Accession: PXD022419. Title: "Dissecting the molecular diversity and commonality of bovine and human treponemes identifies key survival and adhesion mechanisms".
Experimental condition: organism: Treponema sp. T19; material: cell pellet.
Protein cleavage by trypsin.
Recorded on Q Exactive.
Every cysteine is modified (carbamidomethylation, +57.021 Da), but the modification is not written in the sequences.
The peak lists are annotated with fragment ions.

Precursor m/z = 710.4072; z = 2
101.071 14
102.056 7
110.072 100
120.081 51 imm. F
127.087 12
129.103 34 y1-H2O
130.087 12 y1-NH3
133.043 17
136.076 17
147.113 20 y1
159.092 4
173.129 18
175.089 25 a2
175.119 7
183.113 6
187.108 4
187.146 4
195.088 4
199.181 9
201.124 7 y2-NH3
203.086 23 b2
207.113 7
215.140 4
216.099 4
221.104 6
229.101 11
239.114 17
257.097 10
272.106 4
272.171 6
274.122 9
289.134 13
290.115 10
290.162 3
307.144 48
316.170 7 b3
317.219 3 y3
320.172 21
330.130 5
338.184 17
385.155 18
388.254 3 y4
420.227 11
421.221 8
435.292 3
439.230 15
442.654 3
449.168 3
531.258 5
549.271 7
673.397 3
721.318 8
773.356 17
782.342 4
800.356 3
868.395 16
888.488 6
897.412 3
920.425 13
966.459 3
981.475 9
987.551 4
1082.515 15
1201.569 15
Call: AMLLNTFAGIAVAK
Confidence in the match: strong
Competing matches: none close
Molecular formula: C65H110N16O17S; Calculated monoisotopic mass: 1418.7956 Da; Error: +3.0 ppm; Matched intensity: 23%; Backbone bonds with an ion: 5 of 13; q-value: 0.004; From protein: Glycine reductase (HMPREF9195_01245, A0AA87NS86); Residues: 140-153; Residues whose order the peaks leave open: A1-M2, L4-I10, V12-A13
Probably mixed in: SLHTLFGDELCK, 2+, precursor 710.35. Ions: 307.144: y2 | 338.184: b3 | 420.227: y3 | 439.230: b4 | 549.271: y4 | 721.318: y6 | 868.395: y7 | 981.475: y8 | 1082.515: y9